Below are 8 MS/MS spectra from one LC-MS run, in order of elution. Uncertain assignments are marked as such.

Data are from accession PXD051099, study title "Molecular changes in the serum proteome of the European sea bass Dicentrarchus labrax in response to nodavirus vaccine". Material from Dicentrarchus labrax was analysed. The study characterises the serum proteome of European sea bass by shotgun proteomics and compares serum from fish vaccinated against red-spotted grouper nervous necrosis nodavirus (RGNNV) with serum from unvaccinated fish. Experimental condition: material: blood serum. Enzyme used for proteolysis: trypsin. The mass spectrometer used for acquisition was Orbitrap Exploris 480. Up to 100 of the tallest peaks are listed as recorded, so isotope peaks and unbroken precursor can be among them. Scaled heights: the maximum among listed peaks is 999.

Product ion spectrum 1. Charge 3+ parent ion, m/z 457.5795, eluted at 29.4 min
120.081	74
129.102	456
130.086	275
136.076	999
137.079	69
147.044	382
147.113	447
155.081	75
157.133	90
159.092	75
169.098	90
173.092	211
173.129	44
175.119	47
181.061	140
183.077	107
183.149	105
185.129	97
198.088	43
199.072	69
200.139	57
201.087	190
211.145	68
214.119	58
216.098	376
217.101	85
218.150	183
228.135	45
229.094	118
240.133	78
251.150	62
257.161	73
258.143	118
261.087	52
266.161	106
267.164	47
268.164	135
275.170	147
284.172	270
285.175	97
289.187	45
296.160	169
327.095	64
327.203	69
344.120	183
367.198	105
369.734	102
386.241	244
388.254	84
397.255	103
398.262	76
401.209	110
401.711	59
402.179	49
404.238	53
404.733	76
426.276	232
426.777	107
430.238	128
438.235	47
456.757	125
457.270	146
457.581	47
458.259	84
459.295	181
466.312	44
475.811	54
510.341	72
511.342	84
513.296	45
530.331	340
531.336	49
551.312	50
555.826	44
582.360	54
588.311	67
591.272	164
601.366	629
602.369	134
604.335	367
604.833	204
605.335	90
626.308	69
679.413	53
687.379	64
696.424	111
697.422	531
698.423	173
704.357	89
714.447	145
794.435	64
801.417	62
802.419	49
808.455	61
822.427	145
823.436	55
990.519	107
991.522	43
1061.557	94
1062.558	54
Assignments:
  136.08 Y immonium
  129.10 y1-H2O
  147.11 y1
  604.34 y11++
  130.09 y1-NH3
  386.24 y4
  426.28 y8++
  604.83 y11++ iso1
  218.15 y2
  268.16 internal-VPA
  426.78 y8++ iso1
  369.73 y7++
  605.34 y11++ iso2
  240.13 internal-PAA
  137.08 Y immonium iso1
  200.14 y2-H2O
  475.81 y9++
  582.36 y6
  261.09 b2
  457.58 parent+++
  289.19 y3
  466.31 internal-VIRP
  555.83 y10++
What it could be: {"YN(-17.03)C(+57.02)VIRPVPAAK": "75%"}

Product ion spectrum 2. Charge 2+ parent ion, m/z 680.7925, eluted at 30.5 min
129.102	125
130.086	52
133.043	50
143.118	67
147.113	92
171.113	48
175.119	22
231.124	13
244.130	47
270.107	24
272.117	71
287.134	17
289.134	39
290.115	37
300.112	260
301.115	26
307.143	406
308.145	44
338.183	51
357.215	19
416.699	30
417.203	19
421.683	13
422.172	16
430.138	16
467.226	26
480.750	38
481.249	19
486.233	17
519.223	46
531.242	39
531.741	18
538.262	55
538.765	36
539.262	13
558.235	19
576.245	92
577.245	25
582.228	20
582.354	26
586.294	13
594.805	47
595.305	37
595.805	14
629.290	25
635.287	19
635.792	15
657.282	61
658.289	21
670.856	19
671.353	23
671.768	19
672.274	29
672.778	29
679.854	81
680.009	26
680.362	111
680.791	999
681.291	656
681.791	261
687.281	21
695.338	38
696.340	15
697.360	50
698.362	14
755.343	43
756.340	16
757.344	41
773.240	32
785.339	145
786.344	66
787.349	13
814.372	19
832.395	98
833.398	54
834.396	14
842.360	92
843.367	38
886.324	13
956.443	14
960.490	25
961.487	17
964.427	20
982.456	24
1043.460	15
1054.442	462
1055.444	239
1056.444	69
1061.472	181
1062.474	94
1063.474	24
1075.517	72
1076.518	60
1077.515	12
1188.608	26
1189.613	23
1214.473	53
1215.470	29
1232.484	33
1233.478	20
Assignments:
  680.79 parent++
  681.29 parent++ iso1
  1054.44 b9
  307.14 y2
  681.79 parent++ iso2
  300.11 b2
  1055.44 b9 iso1
  1061.47 y9
  785.34 b6
  129.10 y1-H2O
  1062.47 y9 iso1
  147.11 y1
  576.25 y5
  842.36 b7
  272.12 a2
  1056.44 b9 iso2
  786.34 b6 iso1
  657.28 b5
  1214.47 b10
  130.09 y1-NH3
  133.04 C(cam) immonium
  519.22 y4
  308.15 y2 iso1
  757.34 a6
  289.13 y2-H2O
  531.24 y9++
  843.37 b7 iso1
  290.12 y2-NH3
  672.78 parent-NH3++ iso1
  672.27 parent-NH3++
  1215.47 b10 iso1
  301.12 b2 iso1
  629.29 a5
  577.25 y5 iso1
  270.11 internal-GPD
  1063.47 y9 iso2
  687.28 y6-NH3
  658.29 b5 iso1
  964.43 y8
  558.24 y5-H2O
  814.37 a7
  531.74 y9++ iso1
  486.23 internal-PPYQ
  422.17 y3
  430.14 internal-GPDC(+57.02)
  1043.46 y9-H2O
  787.35 b6 iso2
  421.68 b7++
What it could be: {"C(+39.99)RPPYQGPDC(+57.02)K": "70%"}

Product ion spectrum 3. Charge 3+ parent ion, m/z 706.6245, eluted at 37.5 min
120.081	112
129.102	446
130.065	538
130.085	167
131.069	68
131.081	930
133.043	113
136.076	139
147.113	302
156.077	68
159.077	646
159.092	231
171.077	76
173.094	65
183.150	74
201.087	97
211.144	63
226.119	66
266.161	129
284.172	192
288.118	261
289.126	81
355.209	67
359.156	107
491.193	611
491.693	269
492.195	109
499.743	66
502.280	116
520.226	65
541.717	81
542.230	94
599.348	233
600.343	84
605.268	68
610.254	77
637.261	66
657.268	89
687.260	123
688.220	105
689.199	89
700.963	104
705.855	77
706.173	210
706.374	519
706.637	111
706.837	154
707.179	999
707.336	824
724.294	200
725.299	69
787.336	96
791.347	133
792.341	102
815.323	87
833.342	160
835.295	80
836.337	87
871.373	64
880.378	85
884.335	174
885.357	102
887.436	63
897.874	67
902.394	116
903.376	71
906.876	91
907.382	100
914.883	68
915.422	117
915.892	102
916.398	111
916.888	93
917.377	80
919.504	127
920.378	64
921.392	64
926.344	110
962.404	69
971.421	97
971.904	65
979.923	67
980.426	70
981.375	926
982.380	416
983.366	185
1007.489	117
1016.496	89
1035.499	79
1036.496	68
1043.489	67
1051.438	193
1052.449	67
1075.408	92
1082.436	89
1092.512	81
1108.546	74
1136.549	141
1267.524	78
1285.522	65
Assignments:
  131.08 a2
  159.08 b2
  129.10 y1-H2O
  147.11 y1
  288.12 b3
  284.17 y2
  130.09 y1-NH3
  833.34 b8
  266.16 y2-H2O
  502.28 y4
  133.04 C(cam) immonium
  120.08 F immonium
  916.40 y15++ iso1
  926.34 y7-H2O
  359.16 b4
  700.96 parent-NH3+++
  915.89 y15++
  907.38 y15-H2O++ iso1
  787.34 y12++
  1075.41 y8
  906.88 y15-H2O++
  815.32 y6
  836.34 y13-NH3++
  880.38 y14++
  1267.52 y10-H2O
  355.21 y3
  1043.49 b10
  637.26 y5-H2O
  1285.52 y10
  971.90 y16-NH3++
  871.37 y14-H2O++
What it could be: {"SAEAADKC(+57.02)PLMEC(+57.02)EFAHK and an aluminium ion in place of three protons (+23.958 Da), position not fixed by the fragments": "90%"}
Source protein: Cystatin fetuin-B-type domain-containing protein (A0A8P4G3X5)
Residues: 216-233

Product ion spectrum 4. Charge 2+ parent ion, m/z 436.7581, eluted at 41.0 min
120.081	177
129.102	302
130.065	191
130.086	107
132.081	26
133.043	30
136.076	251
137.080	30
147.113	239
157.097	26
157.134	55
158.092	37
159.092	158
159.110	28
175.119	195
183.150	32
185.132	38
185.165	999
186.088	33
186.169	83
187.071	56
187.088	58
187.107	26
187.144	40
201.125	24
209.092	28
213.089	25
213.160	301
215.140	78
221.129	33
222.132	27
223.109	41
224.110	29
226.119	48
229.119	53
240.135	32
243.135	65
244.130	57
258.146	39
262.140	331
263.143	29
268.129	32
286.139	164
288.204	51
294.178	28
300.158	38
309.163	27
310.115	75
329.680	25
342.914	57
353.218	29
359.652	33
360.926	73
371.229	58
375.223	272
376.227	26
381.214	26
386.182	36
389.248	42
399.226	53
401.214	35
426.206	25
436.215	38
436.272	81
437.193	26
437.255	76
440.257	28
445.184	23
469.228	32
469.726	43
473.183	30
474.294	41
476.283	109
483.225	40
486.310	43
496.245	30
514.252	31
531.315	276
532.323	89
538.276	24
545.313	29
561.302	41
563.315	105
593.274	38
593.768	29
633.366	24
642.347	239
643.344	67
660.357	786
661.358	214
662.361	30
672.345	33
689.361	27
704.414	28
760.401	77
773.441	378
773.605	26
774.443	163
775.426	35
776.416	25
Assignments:
  185.17 a2
  660.36 y6
  773.44 y7
  262.14 y2
  129.10 y1-H2O
  213.16 b2
  531.32 y5
  375.22 y3
  147.11 y1
  642.35 y6-H2O
  661.36 y6 iso1
  286.14 internal-Q(+0.98)GV
  774.44 y7 iso1
  130.09 y1-NH3
  532.32 y5 iso1
  186.17 a2 iso1
  215.14 internal-LQ(+0.98)-CO
  243.14 internal-LQ(+0.98)
  371.23 a4
  244.13 y2-H2O
  187.07 internal-Q(+0.98)G
  229.12 internal-LD
  399.23 b4
  474.29 y4
  300.16 internal-LQ(+0.98)G
  662.36 y6 iso2
  263.14 y2 iso1
  157.10 internal-GV
  381.21 b4-H2O
  376.23 y3 iso1
  201.13 internal-LD-CO
What it could be: {"VLQ(+0.98)GVLDK": "99%"}
Mods: deamidation on Q3
Source protein: Fibrinogen beta chain (fgb, A0A8C4DSN1)
Residues: 200-207

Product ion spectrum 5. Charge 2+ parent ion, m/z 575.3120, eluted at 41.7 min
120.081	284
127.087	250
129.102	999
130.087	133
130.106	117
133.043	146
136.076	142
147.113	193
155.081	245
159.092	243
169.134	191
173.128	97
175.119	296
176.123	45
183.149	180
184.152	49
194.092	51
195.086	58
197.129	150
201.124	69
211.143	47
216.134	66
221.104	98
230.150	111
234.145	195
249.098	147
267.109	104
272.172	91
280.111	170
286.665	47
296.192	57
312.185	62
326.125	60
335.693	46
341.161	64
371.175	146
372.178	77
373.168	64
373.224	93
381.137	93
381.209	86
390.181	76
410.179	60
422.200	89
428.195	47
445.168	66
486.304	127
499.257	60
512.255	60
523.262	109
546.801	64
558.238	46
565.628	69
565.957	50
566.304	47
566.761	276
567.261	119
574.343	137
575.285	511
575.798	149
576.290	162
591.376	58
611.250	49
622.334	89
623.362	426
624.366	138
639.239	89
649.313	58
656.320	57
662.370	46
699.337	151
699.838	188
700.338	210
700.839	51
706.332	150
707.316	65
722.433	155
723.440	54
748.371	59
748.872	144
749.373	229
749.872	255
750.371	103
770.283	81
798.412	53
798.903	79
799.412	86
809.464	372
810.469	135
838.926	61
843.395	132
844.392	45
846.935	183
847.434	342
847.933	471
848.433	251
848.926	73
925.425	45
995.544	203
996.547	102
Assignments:
  623.36 y5
  809.46 y7
  175.12 y1
  127.09 a2
  155.08 b2
  159.09 W immonium
  995.54 y8
  722.43 y6
  371.18 internal-PWS
  624.37 y5 iso1
  810.47 y7 iso1
  486.30 y4
  996.55 y8 iso1
  373.22 y3
  272.17 y2
  372.18 internal-PWS iso1
  341.16 b3
  546.80 y9++
  312.19 y5++
  410.18 b4-H2O
  723.44 y6 iso1
  566.30 parent-H2O++
  428.20 b4
  176.12 y1 iso1
What it could be: {"GPWSVHITPR": "99%"}
Mods: none
Source protein: Integrin beta subunit tail domain-containing protein (LOC127367762, A0A8C4GLZ1)
Residues: 178-187
Specificity: one end was not made by the enzyme

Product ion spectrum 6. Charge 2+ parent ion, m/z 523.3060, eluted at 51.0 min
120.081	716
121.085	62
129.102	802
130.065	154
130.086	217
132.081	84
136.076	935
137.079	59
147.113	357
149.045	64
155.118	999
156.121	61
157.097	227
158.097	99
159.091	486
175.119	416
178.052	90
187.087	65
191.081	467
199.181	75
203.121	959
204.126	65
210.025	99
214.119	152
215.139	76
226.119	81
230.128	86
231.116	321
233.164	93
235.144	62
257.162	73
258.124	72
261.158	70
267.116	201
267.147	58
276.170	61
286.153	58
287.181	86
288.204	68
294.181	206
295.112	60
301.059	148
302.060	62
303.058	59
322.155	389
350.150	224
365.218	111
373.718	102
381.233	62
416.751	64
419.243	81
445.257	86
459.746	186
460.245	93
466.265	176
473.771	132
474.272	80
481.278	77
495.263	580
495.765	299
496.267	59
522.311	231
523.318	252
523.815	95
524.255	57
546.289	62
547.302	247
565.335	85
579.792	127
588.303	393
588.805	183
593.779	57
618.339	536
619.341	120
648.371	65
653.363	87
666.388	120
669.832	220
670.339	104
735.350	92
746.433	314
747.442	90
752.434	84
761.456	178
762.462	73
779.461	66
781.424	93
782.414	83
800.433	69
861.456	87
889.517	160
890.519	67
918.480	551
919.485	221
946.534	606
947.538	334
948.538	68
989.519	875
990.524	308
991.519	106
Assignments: nothing assigned
What it could be: unidentified

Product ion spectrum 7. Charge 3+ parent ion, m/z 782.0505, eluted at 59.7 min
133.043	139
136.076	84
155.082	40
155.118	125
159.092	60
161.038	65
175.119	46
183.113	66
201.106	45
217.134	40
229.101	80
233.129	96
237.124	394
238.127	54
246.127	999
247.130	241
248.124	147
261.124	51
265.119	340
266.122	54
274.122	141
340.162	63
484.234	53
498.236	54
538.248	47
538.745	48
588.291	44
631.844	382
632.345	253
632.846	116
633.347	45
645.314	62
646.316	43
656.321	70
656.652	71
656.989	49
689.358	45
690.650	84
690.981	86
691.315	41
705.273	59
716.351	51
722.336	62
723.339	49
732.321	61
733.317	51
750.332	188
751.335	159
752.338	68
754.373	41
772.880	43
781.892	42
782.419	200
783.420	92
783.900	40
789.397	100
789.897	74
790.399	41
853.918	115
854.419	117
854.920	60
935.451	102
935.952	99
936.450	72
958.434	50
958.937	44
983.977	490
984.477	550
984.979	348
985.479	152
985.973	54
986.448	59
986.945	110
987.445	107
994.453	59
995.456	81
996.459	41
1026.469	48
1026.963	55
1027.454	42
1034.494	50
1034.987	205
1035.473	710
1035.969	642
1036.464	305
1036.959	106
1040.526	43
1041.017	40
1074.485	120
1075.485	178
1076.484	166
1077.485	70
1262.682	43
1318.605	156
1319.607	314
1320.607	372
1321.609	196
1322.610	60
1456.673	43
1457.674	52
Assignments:
  984.48 y16++ iso1
  983.98 y16++
  237.12 a2
  631.84 y10++
  984.98 y16++ iso2
  265.12 b2
  632.35 y10++ iso1
  985.48 y16++ iso3
  133.04 C(cam) immonium
  854.42 y14++ iso1
  632.85 y10++ iso2
  853.92 y14++
  935.45 y15++
  789.40 y13++
  935.95 y15++ iso1
  136.08 Y immonium
  789.90 y13++ iso1
  936.45 y15++ iso2
  656.65 y16+++ iso1
  656.32 y16+++
  854.92 y14++ iso2
  705.27 internal-PYEAED
  238.13 a2 iso1
  266.12 b2 iso1
  656.99 y16+++ iso2
  175.12 y1
  689.36 y11++
  633.35 y10++ iso3
  1040.53 y17++
  1262.68 y10
  790.40 y13++ iso2
What it could be: {"TYIPYEAEDPVEC(+57.02)LHVRPR": "99%"}
Mods: carbamidomethylation on C13
Source protein: Alpha-2-macroglobulin (LOC127362165, A0A8P4G730)
Residues: 639-657
Specificity: one end was not made by the enzyme

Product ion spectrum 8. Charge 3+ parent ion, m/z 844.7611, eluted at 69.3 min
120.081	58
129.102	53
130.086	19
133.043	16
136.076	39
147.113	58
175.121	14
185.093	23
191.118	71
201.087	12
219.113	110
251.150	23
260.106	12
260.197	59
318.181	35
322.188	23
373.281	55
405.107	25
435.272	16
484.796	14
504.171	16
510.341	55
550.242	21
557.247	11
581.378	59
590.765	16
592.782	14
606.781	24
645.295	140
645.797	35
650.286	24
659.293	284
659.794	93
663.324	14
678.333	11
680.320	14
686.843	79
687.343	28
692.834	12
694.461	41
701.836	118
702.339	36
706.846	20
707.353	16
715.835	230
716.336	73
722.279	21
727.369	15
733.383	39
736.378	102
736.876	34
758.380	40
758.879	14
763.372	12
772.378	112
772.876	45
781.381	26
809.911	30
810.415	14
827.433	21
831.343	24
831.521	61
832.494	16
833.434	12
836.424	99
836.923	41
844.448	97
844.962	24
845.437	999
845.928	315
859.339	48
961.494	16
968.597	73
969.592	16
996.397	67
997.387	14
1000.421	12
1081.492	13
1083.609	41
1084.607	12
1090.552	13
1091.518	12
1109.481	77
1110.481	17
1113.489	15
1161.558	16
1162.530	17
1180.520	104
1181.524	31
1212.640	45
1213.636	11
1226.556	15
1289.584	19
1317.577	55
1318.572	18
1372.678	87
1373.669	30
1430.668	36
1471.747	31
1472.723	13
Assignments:
  260.20 y2
  147.11 y1
  129.10 y1-H2O
  136.08 Y immonium
  405.11 b3
  130.09 y1-NH3
  133.04 a1
  1113.49 b9
  1226.56 b10
  557.25 b9++
What it could be: {"C(+57.02)EDHHIAHLIKGQNIYDVELK": "55%"}